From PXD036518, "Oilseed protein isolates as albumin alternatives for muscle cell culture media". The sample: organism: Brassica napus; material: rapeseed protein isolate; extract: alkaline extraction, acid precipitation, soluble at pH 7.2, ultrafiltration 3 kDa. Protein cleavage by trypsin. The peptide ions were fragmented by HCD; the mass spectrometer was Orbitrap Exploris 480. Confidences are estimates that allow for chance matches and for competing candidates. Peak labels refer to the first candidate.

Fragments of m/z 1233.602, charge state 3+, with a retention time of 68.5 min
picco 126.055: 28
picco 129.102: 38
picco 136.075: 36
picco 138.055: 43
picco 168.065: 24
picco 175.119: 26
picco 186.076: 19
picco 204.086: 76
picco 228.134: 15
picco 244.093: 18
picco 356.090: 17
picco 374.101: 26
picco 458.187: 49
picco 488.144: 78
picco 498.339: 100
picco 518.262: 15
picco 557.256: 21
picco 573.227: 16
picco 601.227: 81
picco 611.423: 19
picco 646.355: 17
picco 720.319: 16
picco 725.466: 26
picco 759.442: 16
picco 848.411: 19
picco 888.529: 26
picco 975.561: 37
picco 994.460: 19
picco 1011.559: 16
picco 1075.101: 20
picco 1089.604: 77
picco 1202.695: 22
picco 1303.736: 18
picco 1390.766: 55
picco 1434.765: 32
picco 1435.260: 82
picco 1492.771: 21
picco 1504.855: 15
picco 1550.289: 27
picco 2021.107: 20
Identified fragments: y1 = 175.119 | y4 = 498.339 | y5 = 611.423 | y6 = 725.466 | y7 = 888.529 | y8 = 975.561 | y9 = 1089.604 | y10 = 1202.695 | y11 = 1303.736 | y12 = 1390.766 | y18 = 2021.107 | y19²⁺ = 1075.101 | y26²⁺ = 1434.765 | b3 = 374.101 | b4 = 488.144 | b5 = 601.227 | b3-H2O = 356.090 | internal NL = 228.134 | internal EN = 244.093 | internal NLDD = 458.187 | internal PSLGY = 518.262 | internal PSSADV = 557.256 | Imm-Y = 136.075 | y26²⁺ iso1 = 1435.260
Putative peptide: C[Pyro-carbamidomethyl]TENLDDPSSADVYKPSLGYISTLNSYNLPILR
Posterior probability: 70%
Precursor neutral mass: 3697.784 Da